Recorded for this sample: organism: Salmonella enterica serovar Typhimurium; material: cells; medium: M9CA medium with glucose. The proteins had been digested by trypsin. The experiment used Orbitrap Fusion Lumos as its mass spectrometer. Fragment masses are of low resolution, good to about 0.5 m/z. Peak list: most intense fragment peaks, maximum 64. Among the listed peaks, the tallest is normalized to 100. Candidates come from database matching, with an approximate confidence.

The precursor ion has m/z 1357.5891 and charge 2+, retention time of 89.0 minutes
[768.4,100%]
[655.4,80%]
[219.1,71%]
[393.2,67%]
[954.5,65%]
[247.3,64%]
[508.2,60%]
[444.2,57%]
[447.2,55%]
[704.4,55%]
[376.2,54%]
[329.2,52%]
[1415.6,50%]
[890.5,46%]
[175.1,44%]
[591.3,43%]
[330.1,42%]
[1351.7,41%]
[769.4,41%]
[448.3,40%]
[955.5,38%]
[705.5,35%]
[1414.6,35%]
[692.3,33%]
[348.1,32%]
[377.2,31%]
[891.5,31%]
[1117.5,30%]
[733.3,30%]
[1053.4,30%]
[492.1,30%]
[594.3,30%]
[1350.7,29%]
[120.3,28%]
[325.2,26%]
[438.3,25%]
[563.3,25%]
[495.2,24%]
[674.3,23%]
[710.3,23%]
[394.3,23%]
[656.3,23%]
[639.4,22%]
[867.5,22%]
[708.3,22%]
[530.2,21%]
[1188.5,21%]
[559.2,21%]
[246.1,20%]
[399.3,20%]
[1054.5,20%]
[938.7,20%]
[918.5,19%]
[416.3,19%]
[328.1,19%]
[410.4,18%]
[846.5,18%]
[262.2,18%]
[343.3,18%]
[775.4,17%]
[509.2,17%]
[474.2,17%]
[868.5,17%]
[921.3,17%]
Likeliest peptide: FVEAM[Oxidation]NDDFNTPEAYSVLFDM[Oxidation]AR, 0.99
Mods: oxidation on M5 and oxidation on M21
Elemental formula: C119H172N28O41S2
Mass error: -1.5 ppm
Backbone bonds with an ion: 16 of 22
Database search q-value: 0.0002
Ions assigned: 175.1 = y1, 246.1 = y2, 393.2 = y3, 508.2 = y4, 655.4 = y5, 768.4 = y6, 867.5 = y7, 954.5 = y8, 1117.5 = y9, 1188.5 = y10, 1414.6 = y12, 247.3 = b2, 376.2 = b3, 447.2 = b4, 594.3 = b5, 708.3 = b6, 921.3 = b8-NH3, 219.1 = a2, 348.1 = a3, 394.3 = y3 M+1, 509.2 = y4 M+1, 656.3 = y5 M+1, 769.4 = y6 M+1, 955.5 = y8 M+1